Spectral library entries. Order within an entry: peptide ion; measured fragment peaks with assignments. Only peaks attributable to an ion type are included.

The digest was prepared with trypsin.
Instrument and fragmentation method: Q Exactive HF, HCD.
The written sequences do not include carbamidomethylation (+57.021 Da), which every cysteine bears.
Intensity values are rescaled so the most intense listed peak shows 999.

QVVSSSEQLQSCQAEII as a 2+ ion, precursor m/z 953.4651
132.101; 196 <y1>
187.107; 999 <int VS>
200.139; 264 <a2>
201.087; 225 <int AE>
216.096; 180 <int QS>
228.134; 310 <b2>
245.185; 326 <y2>
289.094; 186 <int CQ>
327.202; 407 <b3>
329.147; 161 <int QAE>
376.128; 282 <int QSC>
397.207; 177 <b4-NH3>
699.330; 158 <b7-H2O>
717.338; 218 <b7>
827.388; 208 <b8-H2O>
845.396; 340 <b8>
941.461; 332 <b9-NH3>
958.487; 403 <b9>
1086.536; 488 <b10>
1156.537; 222 <b11-NH3>
1173.572; 237 <b11>
1661.726; 223 <b15>
Confidence: high, 99%

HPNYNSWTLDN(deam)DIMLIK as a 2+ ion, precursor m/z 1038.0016
147.113; 225 <y1>
212.103; 99 <int PN>
235.119; 999 <b2>
245.131; 119 <int IM>
260.197; 264 <y2>
331.150; 410 <b3-H2O>
373.284; 188 <y3>
375.165; 80 <int PNY>
459.173; 111 <int LDN(deam)D>
504.318; 116 <y4>
617.399; 284 <y5>
720.800; 164 <b12-H2O++>
732.432; 301 <y6>
847.464; 361 <y7>
881.368; 94 <b7-H2O>
899.387; 117 <b7>
969.475; 123 <y16++>
1028.993; 881 <prec-H2O++>
1075.574; 106 <y9>
1113.502; 119 <b9>
1176.613; 231 <y10>
1210.514; 113 <b10-H2O>
1228.549; 145 <b10>
1343.585; 120 <b11>
1440.564; 214 <b12-H2O>
1458.573; 252 <b12>
1553.662; 109 <b13-H2O>
1571.658; 147 <b13>
1684.706; 172 <b14-H2O>
1797.777; 112 <b15-H2O>
1798.783; 199 <b15-NH3>
1840.895; 384 <y15>
Confidence: high, 99%